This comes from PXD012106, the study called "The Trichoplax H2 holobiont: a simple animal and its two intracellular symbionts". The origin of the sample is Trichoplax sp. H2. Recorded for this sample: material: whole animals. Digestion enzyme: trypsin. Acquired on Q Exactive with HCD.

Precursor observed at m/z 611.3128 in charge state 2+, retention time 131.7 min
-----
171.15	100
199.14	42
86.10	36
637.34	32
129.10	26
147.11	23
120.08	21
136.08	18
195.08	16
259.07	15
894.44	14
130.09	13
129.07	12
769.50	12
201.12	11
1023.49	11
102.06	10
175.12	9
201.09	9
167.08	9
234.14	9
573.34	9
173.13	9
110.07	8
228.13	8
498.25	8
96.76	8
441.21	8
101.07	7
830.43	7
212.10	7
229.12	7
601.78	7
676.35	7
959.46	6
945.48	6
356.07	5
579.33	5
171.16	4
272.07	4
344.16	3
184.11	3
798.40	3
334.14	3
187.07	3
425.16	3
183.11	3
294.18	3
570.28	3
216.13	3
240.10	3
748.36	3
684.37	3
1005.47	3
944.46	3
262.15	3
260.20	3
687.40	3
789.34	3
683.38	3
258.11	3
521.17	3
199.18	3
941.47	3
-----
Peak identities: y1 = 147.11, y2 = 294.18, y3 = 441.21, y5 = 637.34, y8 = 894.44, y9 = 1023.49, b2 = 199.14, y1-H2O = 129.10, y1-NH3 = 130.09, y5-CH4SO = 573.34, y8-CH4SO = 830.43, y9-H2O = 1005.47, a2 = 171.15, int GA-CO = 101.07, int GA = 129.07, int EG = 187.07, int AE = 201.09, int VE-CO = 201.12, int VE = 229.12, int EGA-H2O = 240.10, int EGA = 258.11, int PVM(ox) = 344.16, imm(E) = 102.06, imm(F) = 120.08
First choice: VVEGAEPVM(ox)FK (0.99)
Modifications: oxidation on M9 | Calculated monoisotopic mass: 1220.6111 Da | Precursor mass error: -0.1 ppm | Matched intensity: 59% | Backbone bonds with an ion: 6 of 10 | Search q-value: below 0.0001 | Stretches of unproven order: G4-E6, P7-V8